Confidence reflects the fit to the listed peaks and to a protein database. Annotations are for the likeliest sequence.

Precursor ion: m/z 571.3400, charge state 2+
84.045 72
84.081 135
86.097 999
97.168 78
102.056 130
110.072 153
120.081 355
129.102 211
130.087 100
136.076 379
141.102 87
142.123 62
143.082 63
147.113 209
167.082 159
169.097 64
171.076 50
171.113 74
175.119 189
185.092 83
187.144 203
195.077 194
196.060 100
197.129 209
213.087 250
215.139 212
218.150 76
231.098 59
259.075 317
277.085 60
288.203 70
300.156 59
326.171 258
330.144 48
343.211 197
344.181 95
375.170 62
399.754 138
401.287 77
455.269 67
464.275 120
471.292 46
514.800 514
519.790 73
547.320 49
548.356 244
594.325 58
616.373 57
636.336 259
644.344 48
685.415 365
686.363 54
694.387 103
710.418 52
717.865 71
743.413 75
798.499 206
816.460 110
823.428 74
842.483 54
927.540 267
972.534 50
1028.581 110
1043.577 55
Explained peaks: 84.045: immonium E-H2O; 86.097: immonium L/I; 102.056: immonium E; 110.072: immonium H; 120.081: immonium F; 175.119: y1; 187.144: a2; 197.129: b2-H2O; 213.087: internal-TE-H2O; 215.139: b2; 231.098: internal-TE; 288.203: y2; 326.171: b3-H2O; 343.211: y5^2+; 344.181: b3; 399.754: y6^2+; 401.287: y3; 455.269: y7-H2O^2+; 464.275: y7^2+; 514.800: y8^2+; 548.356: y4; 594.325: b5; 685.415: y5; 798.499: y6; 927.540: y7; 1028.581: y8
Best hit: ITELHFLLR
Probability: 99%
PTMs: none
Elemental formula: C54H88N14O13
Explained intensity: 59%
Cleavages seen: 8 of 8
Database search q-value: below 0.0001
Measured neutral mass: 1140.665 Da
Order taken from the database: none
Looks chimeric with: IGEVVGIVC[Nethylmaleimide]K [z=2] - 147.113: y1; 171.113: b2; 300.156: b3; 375.170: y2; 644.344: y5; 743.413: y6; 842.483: y7

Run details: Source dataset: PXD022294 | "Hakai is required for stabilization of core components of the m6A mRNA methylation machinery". The sample under study is from Drosophila melanogaster. Experimental condition: strain: S2R+; material: cells; genotype: control knockdown (lacZ dsRNA). Proteins were cut into peptides with trypsin. Mass spectrometer Q Exactive Plus, fragmentation HCD.